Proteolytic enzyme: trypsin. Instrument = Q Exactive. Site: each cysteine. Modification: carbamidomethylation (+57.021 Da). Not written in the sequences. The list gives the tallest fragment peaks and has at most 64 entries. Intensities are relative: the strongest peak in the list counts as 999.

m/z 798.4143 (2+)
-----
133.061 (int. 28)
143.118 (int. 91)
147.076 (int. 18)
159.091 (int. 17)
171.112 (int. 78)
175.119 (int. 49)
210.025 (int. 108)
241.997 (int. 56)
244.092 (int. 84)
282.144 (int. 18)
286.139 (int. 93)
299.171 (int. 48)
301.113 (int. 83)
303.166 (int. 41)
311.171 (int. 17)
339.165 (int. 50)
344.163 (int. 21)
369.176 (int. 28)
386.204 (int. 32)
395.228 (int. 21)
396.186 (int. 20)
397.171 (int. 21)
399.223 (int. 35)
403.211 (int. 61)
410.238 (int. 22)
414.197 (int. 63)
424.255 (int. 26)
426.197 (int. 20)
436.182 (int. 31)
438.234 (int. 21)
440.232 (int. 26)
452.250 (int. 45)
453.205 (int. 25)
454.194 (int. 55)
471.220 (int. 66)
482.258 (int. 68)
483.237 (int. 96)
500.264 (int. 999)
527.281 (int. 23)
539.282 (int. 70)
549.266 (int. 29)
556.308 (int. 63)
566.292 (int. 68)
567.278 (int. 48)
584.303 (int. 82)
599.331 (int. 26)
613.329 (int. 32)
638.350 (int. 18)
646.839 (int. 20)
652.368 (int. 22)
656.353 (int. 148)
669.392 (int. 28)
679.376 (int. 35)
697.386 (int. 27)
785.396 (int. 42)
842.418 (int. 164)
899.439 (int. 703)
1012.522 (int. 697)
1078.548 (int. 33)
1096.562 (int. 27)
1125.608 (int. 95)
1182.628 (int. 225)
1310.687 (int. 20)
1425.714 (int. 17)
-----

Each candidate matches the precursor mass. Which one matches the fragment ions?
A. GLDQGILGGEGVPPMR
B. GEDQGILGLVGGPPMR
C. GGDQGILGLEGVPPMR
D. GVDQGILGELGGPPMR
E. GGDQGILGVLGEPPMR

Result: A, GLDQGILGGEGVPPMR. Compare the matched b and y ions: 20 for A, 4 for B, 7 for C, 4 for D and 4 for E.

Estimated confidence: 0.99
Marked peaks: a2 = 143.118; b2 = 171.112; y1 = 175.119; internal-DQ = 244.092; b3 = 286.139; internal-QGI = 299.171; internal-DQG = 301.113; a4 = 386.204; b4-H2O = 396.186; b4-NH3 = 397.171; y3 = 403.211; b4 = 414.197; b5-H2O = 453.205; b5-NH3 = 454.194; b5 = 471.220; y4-NH3 = 483.237; y4 = 500.264; a6 = 556.308; b6-H2O = 566.292; b6-NH3 = 567.278; b6 = 584.303; y5 = 599.331; y13-H2O++ = 646.839; y6 = 656.353; a7 = 669.392; b7-H2O = 679.376; b7 = 697.386; y7 = 785.396; y8 = 842.418; y9 = 899.439; y10 = 1012.522; b12-H2O = 1078.548; b12 = 1096.562; y11 = 1125.608; y12 = 1182.628; y13 = 1310.687; y14 = 1425.714